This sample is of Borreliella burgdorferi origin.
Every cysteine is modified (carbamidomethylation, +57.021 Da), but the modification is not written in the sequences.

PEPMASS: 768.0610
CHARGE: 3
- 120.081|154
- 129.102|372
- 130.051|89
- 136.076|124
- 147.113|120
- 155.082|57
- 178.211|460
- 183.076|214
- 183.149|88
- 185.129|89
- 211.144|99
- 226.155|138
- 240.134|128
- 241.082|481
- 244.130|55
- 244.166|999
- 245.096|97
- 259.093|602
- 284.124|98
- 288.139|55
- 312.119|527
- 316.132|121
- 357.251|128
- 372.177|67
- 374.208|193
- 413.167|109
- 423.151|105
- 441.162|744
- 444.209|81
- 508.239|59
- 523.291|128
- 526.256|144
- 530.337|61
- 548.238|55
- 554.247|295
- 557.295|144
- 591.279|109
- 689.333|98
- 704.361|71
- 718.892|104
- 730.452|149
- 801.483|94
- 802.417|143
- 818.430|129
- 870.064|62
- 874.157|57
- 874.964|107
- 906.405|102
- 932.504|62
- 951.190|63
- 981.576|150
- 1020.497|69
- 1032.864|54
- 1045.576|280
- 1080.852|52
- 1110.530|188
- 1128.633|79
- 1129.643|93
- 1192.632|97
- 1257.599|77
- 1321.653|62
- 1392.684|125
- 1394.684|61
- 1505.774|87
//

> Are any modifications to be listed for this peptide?
Yes, this peptide carries cyclisation to pyroglutamate on the N-terminus and oxidation on M13.

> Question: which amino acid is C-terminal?
Lysine [K].

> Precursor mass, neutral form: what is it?
Mass (neutral) 2301.161 Da, computed as (m/z − 1.00728) × 3.

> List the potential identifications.
(-17.03)-QAEEIIAEKDFPM(+15.99)APLYIPK, 0.99

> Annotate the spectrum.
y2+ = 244.166; b4+ = 441.162; int. EE = 259.093; b3+ = 312.119; int. EE-H2O = 241.082; y1-H2O+ = 129.102; b5+ = 554.247; y9+ = 1045.576; b2+ = 183.076; int. PLY = 374.208; b10+ = 1110.530; imm(F) = 120.081; y9-CH4SO+ = 981.576; y6+ = 730.452; a5+ = 526.256; y2-H2O+ = 226.155; y14++ = 818.430; y3+ = 357.251; y9++ = 523.291; imm(Y) = 136.076; int. PM(+15.99)A = 316.132; y1+ = 147.113; a4+ = 413.167; y15++ = 874.964; b4-H2O+ = 423.151; int. PL = 211.144; int. PM(+15.99)APLY = 689.333; a3+ = 284.124; int. PM(+15.99) = 245.096; y7+ = 801.483; y10-CH4SO+ isotope = 1129.643; int. IA = 185.129; int. PL-CO = 183.149; int. AEKD = 444.209; y10-CH4SO+ = 1128.633; b11+ = 1257.599; int. EEI = 372.177; a2+ = 155.082; int. KD = 244.130

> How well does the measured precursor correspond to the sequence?
The error is +0.4 ppm relative to the theoretical m/z of 768.0607.

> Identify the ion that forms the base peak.
For m/z 244.166, the assignment is y2+: the last 2 residues (PK), charge 1+.